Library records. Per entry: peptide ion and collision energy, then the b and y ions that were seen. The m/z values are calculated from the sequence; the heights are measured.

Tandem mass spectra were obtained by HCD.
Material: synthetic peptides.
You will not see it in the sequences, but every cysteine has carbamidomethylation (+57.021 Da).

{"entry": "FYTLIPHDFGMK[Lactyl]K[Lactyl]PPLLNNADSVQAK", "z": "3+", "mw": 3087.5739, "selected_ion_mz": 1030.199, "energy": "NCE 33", "peakList": [[147.11, 9, "y1"], [218.15, 15, "y2"], [311.14, 10, "b2"], [346.21, 9, "y3"], [412.19, 14, "b3"], [445.28, 3, "y4"], [525.27, 8, "b4"], [532.31, 11, "y5"], [635.34, 9, "y12^2"], [638.35, 2, "b5"], [647.34, 7, "y6"], [683.87, 100, "y13^2"], [718.37, 7, "y7"], [832.42, 10, "y8"], [872.47, 2, "b7"], [946.46, 19, "y9"], [987.49, 4, "b8"], [1059.54, 21, "y10"], [1134.56, 4, "b9"], [1172.63, 8, "y11"], [1191.58, 5, "b10"], [1221.63, 2, "b20^2"], [1269.68, 23, "y12"], [1322.62, 8, "b11"], [1366.73, 93, "y13"], [1522.74, 15, "b12"], [1566.85, 2, "y14"], [1722.86, 13, "b13"]]}

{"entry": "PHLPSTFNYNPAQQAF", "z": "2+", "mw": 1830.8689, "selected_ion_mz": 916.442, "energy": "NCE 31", "peakList": [[166.09, 40, "y1"], [235.12, 100, "b2"], [237.12, 19, "y2"], [348.20, 23, "b3"], [365.18, 13, "y3"], [493.24, 7, "y4"], [529.26, 6, "b9^2"], [532.29, 2, "b5"], [564.28, 3, "y5"], [586.28, 9, "b10^2"], [633.34, 3, "b6"], [634.81, 3, "b11^2"], [661.33, 31, "y6"], [670.33, 8, "b12^2"], [734.35, 11, "b13^2"], [780.40, 5, "b7"], [798.38, 5, "b14^2"], [867.92, 13, "y15^2"], [894.45, 11, "b8"], [938.44, 3, "y8"], [1057.51, 15, "b9"], [1171.55, 66, "b10"], [1268.61, 1, "b11"], [1339.64, 23, "b12"], [1467.70, 8, "b13"]]}

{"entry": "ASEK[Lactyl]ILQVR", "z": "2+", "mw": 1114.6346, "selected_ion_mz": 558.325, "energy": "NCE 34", "peakList": [[159.08, 22, "b2"], [175.12, 42, "y1"], [274.19, 19, "y2"], [288.12, 2, "b3"], [402.25, 40, "y3"], [414.77, 8, "y6^2"], [488.24, 13, "b4"], [515.33, 98, "y4"], [601.32, 3, "b5"], [628.41, 100, "y5"], [828.53, 56, "y6"], [957.57, 27, "y7"], [1044.60, 3, "y8"]]}

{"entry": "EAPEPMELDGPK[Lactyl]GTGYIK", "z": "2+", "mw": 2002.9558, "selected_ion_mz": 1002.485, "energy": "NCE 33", "peakList": [[147.11, 11, "y1"], [201.09, 9, "b2"], [260.20, 8, "y2"], [298.14, 7, "b3"], [423.26, 4, "y3"], [427.18, 3, "b4"], [480.28, 13, "y4"], [581.33, 9, "y5"], [610.83, 1, "y11^2"], [638.35, 27, "y6"], [655.28, 2, "b6"], [740.87, 1, "y13^2"], [789.40, 52, "y14^2"], [838.47, 4, "y7"], [853.92, 2, "y15^2"], [902.45, 7, "y16^2"], [935.52, 23, "y8"], [992.54, 100, "y9"], [1107.57, 56, "y10"], [1220.65, 38, "y11"], [1349.69, 33, "y12"], [1480.74, 13, "y13"], [1577.79, 53, "y14"], [1706.83, 3, "y15"]]}

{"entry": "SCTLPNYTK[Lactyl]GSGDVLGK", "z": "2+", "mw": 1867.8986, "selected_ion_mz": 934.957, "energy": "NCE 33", "peakList": [[147.11, 10, "y1"], [204.13, 22, "y2"], [317.22, 15, "y3"], [416.29, 9, "y4"], [531.31, 3, "y5"], [588.34, 10, "y6"], [675.37, 11, "y7"], [704.36, 19, "y13^2"], [732.39, 36, "y8"], [760.90, 2, "y14^2"], [932.50, 23, "y9"], [1033.55, 25, "y10"], [1196.62, 17, "y11"], [1310.66, 10, "y12"], [1407.71, 100, "y13"], [1520.80, 4, "y14"], [1621.84, 3, "y15"]]}

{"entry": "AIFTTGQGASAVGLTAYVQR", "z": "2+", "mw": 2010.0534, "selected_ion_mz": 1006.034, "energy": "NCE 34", "peakList": [[175.12, 34, "y1"], [185.13, 34, "b2"], [303.18, 21, "y2"], [332.20, 30, "b3"], [402.25, 17, "y3"], [433.24, 27, "b4"], [565.31, 21, "y4"], [591.31, 3, "b6"], [636.35, 16, "y5"], [719.37, 7, "b7"], [737.39, 35, "y6"], [739.39, 3, "y15^2"], [776.39, 4, "b8"], [847.43, 3, "b9"], [850.48, 12, "y7"], [907.50, 96, "y8"], [1077.61, 46, "y10"], [1164.64, 77, "y11"], [1235.67, 31, "y12"], [1274.67, 3, "b14"], [1292.70, 100, "y13"], [1420.75, 21, "y14"], [1477.78, 63, "y15"], [1578.82, 25, "y16"], [1679.87, 10, "y17"]]}

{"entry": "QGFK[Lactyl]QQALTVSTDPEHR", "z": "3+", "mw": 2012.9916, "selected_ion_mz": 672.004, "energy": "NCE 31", "peakList": [[156.59, 1, "y2^2"], [175.12, 24, "y1"], [186.09, 5, "b2"], [269.64, 6, "y4^2"], [312.18, 19, "y2"], [327.15, 4, "y5^2"], [331.17, 8, "b5^2"], [333.16, 11, "b3"], [377.68, 4, "y6^2"], [395.20, 23, "b6^2"], [421.19, 10, "y7^2"], [430.72, 18, "b7^2"], [470.73, 8, "y8^2"], [487.26, 4, "b8^2"], [521.25, 11, "y9^2"], [533.27, 10, "b4"], [537.78, 2, "b9^2"], [538.27, 100, "y4"], [577.79, 1, "y10^2"], [613.31, 1, "y11^2"], [653.30, 12, "y5"], [661.33, 7, "b5"], [741.37, 1, "y13^2"], [754.35, 18, "y6"], [789.39, 12, "b6"], [841.38, 69, "y7"], [860.43, 14, "b7"], [914.96, 2, "y15^2"], [940.45, 20, "y8"], [943.47, 1, "y16^2"], [973.51, 1, "b8"], [1041.50, 29, "y9"], [1074.56, 1, "b9"], [1154.58, 5, "y10"], [1225.62, 4, "y11"], [1353.68, 1, "y12"], [1481.73, 1, "y13"]]}

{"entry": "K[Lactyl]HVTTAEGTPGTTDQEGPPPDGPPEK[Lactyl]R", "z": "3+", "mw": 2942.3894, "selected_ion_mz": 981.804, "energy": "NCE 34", "peakList": [[175.12, 27, "y1"], [338.18, 31, "b2"], [349.70, 4, "y5^2"], [375.24, 21, "y2"], [437.25, 23, "b3"], [484.25, 13, "y8^2"], [532.77, 60, "y9^2"], [538.30, 6, "b4"], [581.30, 54, "y10^2"], [601.33, 13, "y4"], [609.81, 4, "y11^2"], [639.35, 6, "b5"], [698.38, 30, "y5"], [710.38, 14, "b6"], [755.40, 100, "y6"], [839.43, 19, "b7"], [870.43, 9, "y7"], [896.45, 15, "b8"], [967.48, 51, "y8"], [973.96, 6, "y18^2"], [997.49, 62, "b9"], [1064.54, 63, "y9"], [1161.59, 42, "y10"], [1218.61, 45, "y11"], [1252.62, 3, "b12"], [1347.65, 11, "y12"], [1468.69, 5, "b14"], [1475.71, 3, "y13"], [1590.74, 3, "y14"], [1596.75, 3, "b15"], [1691.79, 2, "y15"], [1725.79, 3, "b16"], [1782.81, 7, "b17"]]}

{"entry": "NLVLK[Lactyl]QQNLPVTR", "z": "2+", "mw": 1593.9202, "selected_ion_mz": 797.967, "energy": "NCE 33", "peakList": [[175.12, 16, "y1"], [228.13, 68, "b2"], [276.17, 13, "y2"], [327.20, 87, "b3"], [375.24, 4, "y3"], [440.29, 10, "b4"], [472.29, 100, "y4"], [578.33, 5, "y9^2"], [585.37, 18, "y5"], [640.40, 7, "b5"], [699.41, 25, "y6"], [768.46, 2, "b6"], [827.47, 43, "y7"], [896.52, 3, "b7"], [955.53, 83, "y8"], [1010.56, 2, "b8"], [1123.65, 3, "b9"], [1155.65, 73, "y9"], [1268.73, 94, "y10"], [1367.80, 29, "y11"]]}